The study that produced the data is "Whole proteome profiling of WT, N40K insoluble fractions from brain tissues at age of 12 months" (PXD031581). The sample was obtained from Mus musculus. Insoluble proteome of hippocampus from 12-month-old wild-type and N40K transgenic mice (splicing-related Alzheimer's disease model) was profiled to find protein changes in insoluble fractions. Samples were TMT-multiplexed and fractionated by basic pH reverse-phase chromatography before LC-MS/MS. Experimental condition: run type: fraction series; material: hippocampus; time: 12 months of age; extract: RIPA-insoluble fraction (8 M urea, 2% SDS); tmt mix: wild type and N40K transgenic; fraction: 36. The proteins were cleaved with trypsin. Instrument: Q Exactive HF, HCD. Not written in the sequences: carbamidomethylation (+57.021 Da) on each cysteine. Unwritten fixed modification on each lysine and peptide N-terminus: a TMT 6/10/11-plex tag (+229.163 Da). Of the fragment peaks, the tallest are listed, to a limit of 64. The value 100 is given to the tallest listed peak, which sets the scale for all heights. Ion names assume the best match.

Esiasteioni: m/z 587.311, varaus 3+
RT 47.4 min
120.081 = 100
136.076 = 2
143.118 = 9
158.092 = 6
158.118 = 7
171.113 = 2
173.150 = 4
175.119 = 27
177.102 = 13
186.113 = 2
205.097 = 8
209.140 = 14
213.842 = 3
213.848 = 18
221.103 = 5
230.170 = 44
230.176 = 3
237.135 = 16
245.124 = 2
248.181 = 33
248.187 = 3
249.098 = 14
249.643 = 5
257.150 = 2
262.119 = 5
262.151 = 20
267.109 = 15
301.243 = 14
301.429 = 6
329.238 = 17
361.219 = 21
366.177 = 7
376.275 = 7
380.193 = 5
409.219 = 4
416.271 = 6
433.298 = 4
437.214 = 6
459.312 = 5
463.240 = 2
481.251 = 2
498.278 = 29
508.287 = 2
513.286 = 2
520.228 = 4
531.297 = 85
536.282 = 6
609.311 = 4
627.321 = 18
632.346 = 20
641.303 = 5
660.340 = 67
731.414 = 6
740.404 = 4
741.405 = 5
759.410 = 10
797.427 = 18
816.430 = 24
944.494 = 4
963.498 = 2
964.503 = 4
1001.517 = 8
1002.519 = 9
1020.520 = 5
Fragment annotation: 175.119 y1 | 262.151 y2 | 361.219 y3 | 498.278 y4 | 249.643 y4 2+ | 627.321 y5 | 740.404 y6 | 797.427 y7 | 944.494 y8 | 1001.517 y9 | 329.238 b1 | 416.271 b2 | 531.297 b3 | 660.340 b4 | 759.410 b5 | 816.430 b6 | 963.498 b7 | 1020.520 b8 | 158.092 y1-NH3 | 245.124 y2-NH3 | 481.251 y4-NH3 | 609.311 y5-H2O | 513.286 b3-H2O | 741.405 b5-H2O | 301.243 a1 | 632.346 a4 | 731.414 a5 | 143.118 internal GL-CO | 171.113 internal GL | 177.102 internal GF-CO | 205.097 internal GF | 209.140 internal HV-CO | 237.135 internal HV | 249.098 internal EH-H2O | 262.119 internal GFG | 267.109 internal EH | 366.177 internal EHV | 380.193 internal LEH | 437.214 internal GLEH | 120.081 imm F | 230.170 cleaved tag | 1002.519 y9 isotope
ID: VSDEVGFGLEHVSR (confidence 99%)
Modifications: only the fixed ones
Chemical formula: C74[13C]4H123N20[15N]O25
Matched intensity: 84%
Bond coverage: 13 of 13
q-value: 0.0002
Source protein: Phosphofurin acidic cluster sorting protein 1 (Pacs1, Q8K212)
Protein positions: 341-354